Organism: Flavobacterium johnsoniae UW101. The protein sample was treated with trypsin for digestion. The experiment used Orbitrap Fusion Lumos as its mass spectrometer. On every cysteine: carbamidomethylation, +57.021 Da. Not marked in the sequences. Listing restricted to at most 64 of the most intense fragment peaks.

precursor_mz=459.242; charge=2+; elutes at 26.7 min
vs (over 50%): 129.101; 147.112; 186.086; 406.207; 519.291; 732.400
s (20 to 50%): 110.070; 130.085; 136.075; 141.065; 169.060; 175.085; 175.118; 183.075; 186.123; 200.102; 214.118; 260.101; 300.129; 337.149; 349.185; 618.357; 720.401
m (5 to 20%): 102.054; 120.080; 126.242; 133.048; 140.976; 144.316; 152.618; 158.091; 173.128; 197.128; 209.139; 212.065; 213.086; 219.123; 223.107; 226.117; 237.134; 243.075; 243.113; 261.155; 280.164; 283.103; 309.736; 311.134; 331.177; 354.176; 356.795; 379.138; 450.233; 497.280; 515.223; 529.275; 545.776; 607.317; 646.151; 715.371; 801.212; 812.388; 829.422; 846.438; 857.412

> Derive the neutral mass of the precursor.
The calculation (m/z − 1.00728) × 2 returns 916.469 Da.

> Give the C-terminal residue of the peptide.
It is lysine (K).

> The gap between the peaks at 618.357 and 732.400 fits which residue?
With a residue mass of 114.043, asparagine (N) matches the gap of 114.043.

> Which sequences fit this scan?
ANNVLGW[Oxidation]K (high)

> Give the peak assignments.
y1-18 at 129.101; y1-17 at 130.085; y1 at 147.112; a2 at 158.091; b2-17 at 169.060; b2 at 186.086; int NV-28 at 186.123; int NV at 214.118; int GW[Oxidation] at 260.101; b3-17 at 283.103; b3 at 300.129; y2-18 at 331.177; y2 at 349.185; y3 at 406.207; y4 at 519.291; y5 at 618.357; y6-17 at 715.371; y6 at 732.400; y7-17 at 829.422; y7 at 846.438